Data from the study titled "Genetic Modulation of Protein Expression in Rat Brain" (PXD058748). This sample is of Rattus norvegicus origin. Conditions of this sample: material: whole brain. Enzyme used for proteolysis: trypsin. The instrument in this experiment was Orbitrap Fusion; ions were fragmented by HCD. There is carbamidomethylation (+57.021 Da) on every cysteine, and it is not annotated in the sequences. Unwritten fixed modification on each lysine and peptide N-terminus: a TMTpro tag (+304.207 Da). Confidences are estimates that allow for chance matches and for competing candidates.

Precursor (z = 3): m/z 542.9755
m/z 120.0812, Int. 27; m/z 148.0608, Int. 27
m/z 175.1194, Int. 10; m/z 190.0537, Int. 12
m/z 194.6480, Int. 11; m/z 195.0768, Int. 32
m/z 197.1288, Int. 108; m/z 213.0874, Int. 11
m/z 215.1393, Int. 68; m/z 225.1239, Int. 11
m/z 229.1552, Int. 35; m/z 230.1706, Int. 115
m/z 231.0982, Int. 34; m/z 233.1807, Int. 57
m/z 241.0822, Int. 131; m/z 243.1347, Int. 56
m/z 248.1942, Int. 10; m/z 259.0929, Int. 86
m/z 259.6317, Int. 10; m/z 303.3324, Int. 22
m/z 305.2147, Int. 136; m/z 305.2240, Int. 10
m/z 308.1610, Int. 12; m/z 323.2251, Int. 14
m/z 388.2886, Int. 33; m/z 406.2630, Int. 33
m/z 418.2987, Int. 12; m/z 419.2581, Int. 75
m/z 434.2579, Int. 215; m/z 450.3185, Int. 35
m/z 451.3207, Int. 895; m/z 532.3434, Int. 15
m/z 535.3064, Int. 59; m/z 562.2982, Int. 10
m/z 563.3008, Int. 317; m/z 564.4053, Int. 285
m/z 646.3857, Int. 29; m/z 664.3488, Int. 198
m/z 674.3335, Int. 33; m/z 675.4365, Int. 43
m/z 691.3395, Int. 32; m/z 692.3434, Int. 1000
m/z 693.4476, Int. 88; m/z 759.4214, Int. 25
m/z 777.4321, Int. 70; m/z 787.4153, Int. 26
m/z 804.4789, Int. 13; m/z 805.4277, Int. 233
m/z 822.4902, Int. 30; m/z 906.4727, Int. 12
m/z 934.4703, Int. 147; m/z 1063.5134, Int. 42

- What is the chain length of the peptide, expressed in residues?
  8 residues.

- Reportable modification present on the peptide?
  None.

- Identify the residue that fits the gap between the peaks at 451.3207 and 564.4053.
  The interval measures 113.0846 and matches leucine or isoleucine (L/I), residue mass 113.0841.

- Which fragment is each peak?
  215.1393 → EL-CO internal
225.1239 → EL-H2O internal
231.0982 → EE-CO internal
241.0822 → EE-H2O internal
243.1347 → EL internal
259.0929 → EE internal
305.2147 → whole tag
406.2630 → a1
434.2579 → b1
451.3207 → y1
535.3064 → a2
563.3008 → b2
564.4053 → y2
664.3488 → a3
674.3335 → b3-H2O
675.4365 → y3-H2O
692.3434 → b3
693.4476 → y3
777.4321 → a4
787.4153 → b4-H2O
804.4789 → y4-H2O
805.4277 → b4
822.4902 → y4
906.4727 → a5
934.4703 → b5
1063.5134 → b6

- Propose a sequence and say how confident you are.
  EEELEELK
Confidence in the match: confident, 99%